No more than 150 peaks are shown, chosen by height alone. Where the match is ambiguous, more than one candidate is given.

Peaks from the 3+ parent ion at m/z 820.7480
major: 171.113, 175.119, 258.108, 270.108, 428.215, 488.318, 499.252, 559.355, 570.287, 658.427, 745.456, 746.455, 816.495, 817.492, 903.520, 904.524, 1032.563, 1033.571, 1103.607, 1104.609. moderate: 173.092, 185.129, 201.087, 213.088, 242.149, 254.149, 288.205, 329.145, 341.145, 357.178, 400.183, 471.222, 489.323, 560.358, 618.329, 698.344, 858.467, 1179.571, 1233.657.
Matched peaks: b2 at 171.113; int TA at 173.092; y1 at 175.119; int EA at 201.087; b3 at 242.149; int AAD at 258.108; y2 at 288.205; int AADA at 329.145; b4 at 357.178; b5 at 428.215; y4 at 488.318; y4+i at 489.323; b6 at 499.252; y5 at 559.355; y5+i at 560.358; b7 at 570.287; y6 at 658.427; b8 at 698.344; y7 at 745.456; y7+i at 746.455; y8 at 816.495; y8+i at 817.492; y9 at 903.520; y9+i at 904.524; y10 at 1032.563; y10+i at 1033.571; y11 at 1103.607; y11+i at 1104.609
Proposed peptides:
- VAADAAAQTAADATEAESASVASLLR [0.65]
- VAADAAAQTAAEASEAESASVASLLR [0.25]
The fragments do not clearly separate these candidates.
Measured neutral mass: 2459.222 Da

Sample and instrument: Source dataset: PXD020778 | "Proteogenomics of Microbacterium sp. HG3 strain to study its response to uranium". Sampled organism(s): Microbacterium sp. Sample details: strain: HG3. Cleaved with trypsin. The mass spectrometer was Q Exactive HF.